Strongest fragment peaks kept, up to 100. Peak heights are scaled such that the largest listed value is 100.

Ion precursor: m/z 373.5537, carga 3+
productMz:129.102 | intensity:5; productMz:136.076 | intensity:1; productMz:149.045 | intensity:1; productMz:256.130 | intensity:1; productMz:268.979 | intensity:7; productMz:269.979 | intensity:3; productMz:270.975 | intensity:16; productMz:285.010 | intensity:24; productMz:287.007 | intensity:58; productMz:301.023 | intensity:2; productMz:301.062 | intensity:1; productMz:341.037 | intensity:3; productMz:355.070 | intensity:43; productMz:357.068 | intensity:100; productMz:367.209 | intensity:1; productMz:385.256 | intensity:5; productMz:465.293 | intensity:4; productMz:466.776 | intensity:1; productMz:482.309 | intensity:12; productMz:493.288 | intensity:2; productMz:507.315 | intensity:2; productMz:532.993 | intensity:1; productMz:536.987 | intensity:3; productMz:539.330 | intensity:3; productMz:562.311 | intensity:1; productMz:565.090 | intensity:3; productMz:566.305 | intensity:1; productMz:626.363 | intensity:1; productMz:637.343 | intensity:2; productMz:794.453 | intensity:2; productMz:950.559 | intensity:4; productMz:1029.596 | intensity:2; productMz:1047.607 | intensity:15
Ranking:
1. APRPASGPIRP [0.99]
Chemical formula: C49H83N17O13
Theoretical neutral mass: 1117.6356 Da
Error: +3.3 ppm
Explained intensity: 16%
Bond coverage: 7 of 10
From protein: Large ribosomal subunit protein eL13 (RPL13, P26373)
Position in protein: 47-57
Taxon: Homo sapiens
Neutral mass: 1117.639 Da
Residues the ladder does not order: P4-A5, I9-P11
Annotated peaks:
385.256 → y3+
465.293 → a5+
466.776 → y9-H2O++
482.309 → y4+
493.288 → b5+
539.330 → y5+
562.311 → b6-H2O+
626.363 → y6+
637.343 → b7+
794.453 → y8+
950.559 → y9+
1029.596 → y10-H2O+
1047.607 → y10+

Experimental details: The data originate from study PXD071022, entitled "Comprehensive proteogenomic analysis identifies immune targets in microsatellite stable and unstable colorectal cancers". The sample material stems from Homo sapiens. Sample details: material: primary tumor tissue (large intestine); clinical group: colorectal adenocarcinoma; extract: HLA class I peptides (W6/32 immunoprecipitation). The spectra come from peptides that were not subjected to protease digestion. Spectra from Orbitrap Ascend.